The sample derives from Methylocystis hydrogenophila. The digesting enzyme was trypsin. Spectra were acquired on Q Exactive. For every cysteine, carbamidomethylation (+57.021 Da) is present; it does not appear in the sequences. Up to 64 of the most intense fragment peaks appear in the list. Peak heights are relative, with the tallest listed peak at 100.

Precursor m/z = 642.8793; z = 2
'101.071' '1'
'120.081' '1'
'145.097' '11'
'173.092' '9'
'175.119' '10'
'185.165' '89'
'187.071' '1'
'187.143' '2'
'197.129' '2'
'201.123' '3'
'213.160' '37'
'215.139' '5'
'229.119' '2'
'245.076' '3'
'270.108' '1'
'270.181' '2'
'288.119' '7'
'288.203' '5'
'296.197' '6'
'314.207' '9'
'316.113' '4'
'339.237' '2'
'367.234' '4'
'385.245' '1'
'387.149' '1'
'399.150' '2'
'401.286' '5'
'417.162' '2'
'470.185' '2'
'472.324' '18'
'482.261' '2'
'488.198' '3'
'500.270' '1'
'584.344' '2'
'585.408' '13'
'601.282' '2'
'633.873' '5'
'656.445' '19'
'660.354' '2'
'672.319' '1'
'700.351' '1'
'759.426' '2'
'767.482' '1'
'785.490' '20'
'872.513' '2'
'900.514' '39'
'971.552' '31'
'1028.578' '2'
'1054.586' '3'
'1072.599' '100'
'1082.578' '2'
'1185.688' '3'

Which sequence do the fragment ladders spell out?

Precursor (2+) at m/z 642.8793: neutral mass 1283.744 Da.

y-ion ladder, read starting at the C-terminus, from H2O plus a proton (19.018):
y1 175.119: +156.101 = R
y2 288.203: +113.084 = L/I
y3 401.286: +113.083 = L/I
y4 472.324: +71.038 = A
y5 585.408: +113.084 = L/I
y6 656.445: +71.037 = A
y7 785.490: +129.045 = E
y8 900.514: +115.024 = D
y9 971.552: +71.038 = A
y10 1072.599: +101.047 = T
y11 1185.688: +113.089 = L/I
MH+ - last y ion: 99.06 = V

Stepping through the b ions from the N-terminus, beginning from a proton (1.007):
b2 213.160: +212.153 = a gap that could be L/I + V
b3 314.207: +101.047 = T
b4 385.245: +71.038 = A
b5 500.270: +115.025 = D
b7 700.351: +200.081 = a gap that could be A + E

Matched to VITADEAIALIR, 1283.745 Da calc. Note that the steps do not separate L from I.

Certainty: 99%
Explained peaks: internal TA-CO = 145.097; internal TA = 173.092; y1 = 175.119; a2 = 185.165; internal AD = 187.071; internal IT-CO = 187.143; internal IT-H2O = 197.129; b2 = 213.160; internal IT = 215.139; internal DE = 245.076; internal TAD-H2O = 270.108; internal TAD = 288.119; y2 = 288.203; b3-H2O = 296.197; b3 = 314.207; internal ADE = 316.113; b4-H2O = 367.234; b4 = 385.245; internal ADEA = 387.149; y3 = 401.286; internal TADE = 417.162; y4 = 472.324; b5-H2O = 482.261; b5 = 500.270; y11-H2O(2+) = 584.344; y5 = 585.408; p-H2O(2+) = 633.873; y6 = 656.445; b7 = 700.351; y7-H2O = 767.482; y7 = 785.490; y8 = 900.514; y9 = 971.552; y10-H2O = 1054.586; y10 = 1072.599; y11 = 1185.688